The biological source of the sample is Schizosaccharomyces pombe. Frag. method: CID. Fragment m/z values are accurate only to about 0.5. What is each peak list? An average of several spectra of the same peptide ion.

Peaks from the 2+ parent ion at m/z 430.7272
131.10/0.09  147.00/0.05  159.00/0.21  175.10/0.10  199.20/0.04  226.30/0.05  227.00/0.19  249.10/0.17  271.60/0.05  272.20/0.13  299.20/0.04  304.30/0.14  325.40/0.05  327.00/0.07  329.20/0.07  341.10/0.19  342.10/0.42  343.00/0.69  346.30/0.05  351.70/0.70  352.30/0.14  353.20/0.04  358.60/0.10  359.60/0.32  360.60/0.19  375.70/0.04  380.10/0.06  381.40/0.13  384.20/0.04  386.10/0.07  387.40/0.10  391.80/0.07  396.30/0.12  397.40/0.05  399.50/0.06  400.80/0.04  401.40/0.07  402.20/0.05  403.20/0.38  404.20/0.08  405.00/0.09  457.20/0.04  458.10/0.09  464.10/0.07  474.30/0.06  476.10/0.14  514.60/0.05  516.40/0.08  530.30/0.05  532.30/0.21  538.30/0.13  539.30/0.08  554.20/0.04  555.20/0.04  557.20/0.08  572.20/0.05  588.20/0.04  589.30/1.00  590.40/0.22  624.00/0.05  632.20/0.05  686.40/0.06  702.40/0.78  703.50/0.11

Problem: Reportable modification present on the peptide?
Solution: No modifications to list.

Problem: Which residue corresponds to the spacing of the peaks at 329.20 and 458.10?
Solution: It works out to 128.90, which fits glutamate (E) (residue mass 129.04).

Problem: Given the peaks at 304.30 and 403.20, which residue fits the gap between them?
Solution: The spacing comes out at 98.90. That corresponds to valine (V), residue mass 99.07.

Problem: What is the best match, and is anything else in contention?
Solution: SALGEVER, almost certain, 99%

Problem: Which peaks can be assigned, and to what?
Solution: y1 at 175.10; y2 at 304.30; y3 at 403.20; y4 at 532.30; y5 at 589.30; y6 at 702.40; y6 2+ at 351.70; y7 2+ at 387.40; b2 at 159.00; b3 at 272.20; b4 at 329.20; b5 at 458.10; b6 at 557.20; b7 at 686.40; a2 at 131.10; y3 isotope at 404.20; y5 isotope at 590.40; y6 isotope at 703.50

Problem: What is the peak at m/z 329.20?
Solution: mz=329.20; ion=b4; description=the first 4 residues (SALG), charge 1+

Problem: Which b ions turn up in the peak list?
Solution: b2, b3, b4, b5, b6 and b7.